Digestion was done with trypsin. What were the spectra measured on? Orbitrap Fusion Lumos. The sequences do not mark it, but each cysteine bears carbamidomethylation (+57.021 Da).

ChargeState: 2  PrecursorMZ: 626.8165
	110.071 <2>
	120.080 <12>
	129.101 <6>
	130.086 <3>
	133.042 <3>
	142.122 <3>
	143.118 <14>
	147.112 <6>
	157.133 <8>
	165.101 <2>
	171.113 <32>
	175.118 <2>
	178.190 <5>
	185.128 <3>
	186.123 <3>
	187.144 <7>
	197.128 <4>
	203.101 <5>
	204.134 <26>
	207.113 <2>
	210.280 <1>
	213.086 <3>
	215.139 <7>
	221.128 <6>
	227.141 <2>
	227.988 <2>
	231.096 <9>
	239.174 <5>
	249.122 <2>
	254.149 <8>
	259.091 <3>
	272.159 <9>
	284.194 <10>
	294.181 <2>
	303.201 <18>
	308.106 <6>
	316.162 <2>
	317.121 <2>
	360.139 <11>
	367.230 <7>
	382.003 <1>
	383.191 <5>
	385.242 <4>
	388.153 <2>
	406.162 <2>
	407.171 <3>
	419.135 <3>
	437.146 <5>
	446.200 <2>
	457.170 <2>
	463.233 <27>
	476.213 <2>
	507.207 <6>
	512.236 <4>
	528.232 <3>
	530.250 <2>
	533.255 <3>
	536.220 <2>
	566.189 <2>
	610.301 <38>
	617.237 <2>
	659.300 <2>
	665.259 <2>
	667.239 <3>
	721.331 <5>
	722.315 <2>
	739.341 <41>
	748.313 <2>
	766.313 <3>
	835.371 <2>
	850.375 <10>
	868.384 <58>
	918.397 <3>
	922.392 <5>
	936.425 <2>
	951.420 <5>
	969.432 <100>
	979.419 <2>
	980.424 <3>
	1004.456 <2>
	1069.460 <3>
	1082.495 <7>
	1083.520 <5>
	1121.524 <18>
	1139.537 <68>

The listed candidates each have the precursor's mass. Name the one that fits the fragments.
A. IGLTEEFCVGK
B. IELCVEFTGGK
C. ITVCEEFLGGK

A - IGLTEEFCVGK.

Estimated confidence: near certain
Labelled peaks: 969.43 -> y8+, 1139.54 -> y10+, 868.38 -> y7+, 739.34 -> y6+, 610.30 -> y5+, 171.11 -> b2+, 463.23 -> y4+, 204.13 -> y2+, 1121.52 -> y10-H2O+, 303.20 -> y3+, 143.12 -> a2+, 120.08 -> imm(F), 360.14 -> TEE internal, 284.19 -> b3+, 850.38 -> y7-H2O+, 231.10 -> TE internal, 272.16 -> GLT internal, 254.15 -> GLT-H2O internal, 215.14 -> LT internal, 367.23 -> b4-H2O+, 187.14 -> LT-CO internal, 507.21 -> TEEF internal, 147.11 -> y1+, 308.11 -> FC internal, 129.10 -> y1-H2O+, 721.33 -> y6-H2O+, 203.10 -> TE-CO internal, 951.42 -> y8-H2O+, 437.15 -> EFC internal, 385.24 -> b4+, 197.13 -> LT-H2O internal, 133.04 -> imm(C(cam)), 419.14 -> EFC-H2O internal, 186.12 -> y2-H2O+, 130.09 -> y1-NH3+, 213.09 -> TE-H2O internal, 407.17 -> FCV internal, 259.09 -> EE internal, 566.19 -> EEFC internal, 536.22 -> EFCV internal, 476.21 -> y8-H2O++, 406.16 -> EEF internal, 722.32 -> y6-NH3+